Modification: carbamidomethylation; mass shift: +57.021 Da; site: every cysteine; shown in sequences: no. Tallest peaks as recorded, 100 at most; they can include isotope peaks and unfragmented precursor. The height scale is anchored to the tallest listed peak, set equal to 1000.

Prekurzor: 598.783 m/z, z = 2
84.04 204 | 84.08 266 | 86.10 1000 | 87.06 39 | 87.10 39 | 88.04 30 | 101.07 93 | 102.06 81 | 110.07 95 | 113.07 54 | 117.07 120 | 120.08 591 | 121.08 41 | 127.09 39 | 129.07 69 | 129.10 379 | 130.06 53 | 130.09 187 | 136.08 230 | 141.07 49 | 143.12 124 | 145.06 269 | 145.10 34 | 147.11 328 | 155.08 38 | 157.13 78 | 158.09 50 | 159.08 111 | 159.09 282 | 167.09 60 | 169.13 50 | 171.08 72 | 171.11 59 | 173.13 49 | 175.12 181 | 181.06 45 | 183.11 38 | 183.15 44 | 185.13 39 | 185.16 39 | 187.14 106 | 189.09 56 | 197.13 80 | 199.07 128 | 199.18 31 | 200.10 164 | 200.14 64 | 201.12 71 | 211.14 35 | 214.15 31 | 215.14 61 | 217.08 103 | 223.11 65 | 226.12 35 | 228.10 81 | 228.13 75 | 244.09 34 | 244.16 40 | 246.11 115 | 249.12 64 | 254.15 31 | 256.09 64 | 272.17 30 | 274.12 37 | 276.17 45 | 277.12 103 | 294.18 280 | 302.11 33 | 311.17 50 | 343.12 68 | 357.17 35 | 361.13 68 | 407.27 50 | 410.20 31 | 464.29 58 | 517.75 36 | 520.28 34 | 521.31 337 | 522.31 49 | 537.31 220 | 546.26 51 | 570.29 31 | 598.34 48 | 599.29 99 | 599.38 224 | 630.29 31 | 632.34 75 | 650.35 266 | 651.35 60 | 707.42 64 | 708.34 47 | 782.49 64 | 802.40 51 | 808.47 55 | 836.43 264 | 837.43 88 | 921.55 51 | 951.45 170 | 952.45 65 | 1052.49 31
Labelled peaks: 147.11 (y1), 294.18 (y2), 407.27 (y3), 464.29 (y4), 521.31 (y5), 650.35 (y6), 836.43 (y7), 951.45 (y8), 145.06 (b2), 246.11 (b3), 361.13 (b4), 129.10 (y1-H2O), 130.09 (y1-NH3), 276.17 (y2-H2O), 632.34 (y6-H2O), 410.20 (y7-NH3²⁺), 517.75 (y9-H2O²⁺), 546.26 (y10-H2O²⁺), 228.10 (b3-H2O), 343.12 (b4-H2O), 117.07 (a2), 141.07 (int GT-H2O), 143.12 (int GL-CO), 159.08 (int GT), 171.11 (int GL), 189.09 (int TD-CO), 199.07 (int TD-H2O), 217.08 (int TD), 228.13 (int GGL), 244.09 (int EGG), 274.12 (int DW-CO), 302.11 (int DW), 357.17 (int EGGL), 84.04 (immonium E-H2O), 84.08 (immonium K-NH3), 86.10 (immonium L/I), 88.04 (immonium D), 102.06 (immonium E), 120.08 (immonium F), 159.09 (immonium W), 87.10 (immonium L/I isotope), 121.08 (immonium F isotope), 522.31 (y5 isotope), 651.35 (y6 isotope), 837.43 (y7 isotope), 952.45 (y8 isotope)
Rank 1: SGTDWEGGLFK
Chance of being right: 0.99
Molecular formula: C54H77N13O18; Calculated mass: 1195.5510 Da; Matched intensity: 65%; Bond coverage: 9 of 10; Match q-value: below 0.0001; Protein's organism: Phaeodactylum tricornutum; Residues whose order the peaks leave open: S1-G2

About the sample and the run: The material is from Phaeodactylum tricornutum. Experimental condition: material: cells. The peptides result from digestion with trypsin. Instrument = Q Exactive Plus.